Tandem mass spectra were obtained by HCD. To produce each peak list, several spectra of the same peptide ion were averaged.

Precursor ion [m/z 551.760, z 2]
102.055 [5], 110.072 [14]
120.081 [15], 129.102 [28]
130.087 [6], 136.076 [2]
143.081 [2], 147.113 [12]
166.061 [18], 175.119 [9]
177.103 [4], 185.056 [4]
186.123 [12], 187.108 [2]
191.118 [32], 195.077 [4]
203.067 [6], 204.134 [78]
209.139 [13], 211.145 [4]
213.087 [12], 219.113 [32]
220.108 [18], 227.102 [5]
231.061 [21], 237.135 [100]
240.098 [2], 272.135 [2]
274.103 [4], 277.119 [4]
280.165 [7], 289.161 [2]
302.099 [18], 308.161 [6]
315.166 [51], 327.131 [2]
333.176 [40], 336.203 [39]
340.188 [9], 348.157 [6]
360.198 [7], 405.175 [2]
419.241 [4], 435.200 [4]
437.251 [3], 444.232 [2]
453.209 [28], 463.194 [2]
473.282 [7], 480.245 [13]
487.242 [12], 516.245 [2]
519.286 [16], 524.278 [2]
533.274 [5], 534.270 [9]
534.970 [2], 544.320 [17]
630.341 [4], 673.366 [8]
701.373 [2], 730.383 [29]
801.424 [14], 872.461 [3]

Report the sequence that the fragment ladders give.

With a charge of 2+, the precursor at m/z 551.760 amounts to 1101.505 Da as a neutral molecule.

y series (read from the C-terminus; start 19.018, water plus a proton):
y1 175.119: +156.101 = R
y2 289.161: +114.042 = N
y3 360.198: +71.037 = A
y4 473.282: +113.084 = L/I
y5 544.320: +71.038 = A
y6 673.366: +129.046 = tentatively E
y7 730.383: +57.017 = G
y8 801.424: +71.041 = A
y9 872.461: +71.037 = A
Whole peptide (MH+) minus the last y ion: 230.05 = tentatively D + D

b series, reading in from the N-terminus, initial value a proton (1.007):
b2 231.061: +230.054 = tentatively D + D
b3 302.099: +71.038 = A

So far the sequence reads [230.054 Da]AAG[129.046 Da]ALANR, with masses in place of the unread parts. Mass does not tell L from I, so L stands for either.

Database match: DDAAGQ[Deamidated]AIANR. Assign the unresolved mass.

Gap 230.054 -> DD (230.054)
Gap 129.046 -> Q[Deamidated] (129.043)
Its calculated mass is 1101.505 Da, and the precursor gives 1101.505.

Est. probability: 0.99
What each peak is:
ion	m/z
y7+	730.383
b2+	231.061
b3+	302.099
y5+	544.320
y8+	801.424
y1+	175.119
y6+	673.366
y3+	360.198
y4+	473.282
a2+	203.067
a3+	274.103
y9+	872.461
y2-NH3+	272.135
y2+	289.161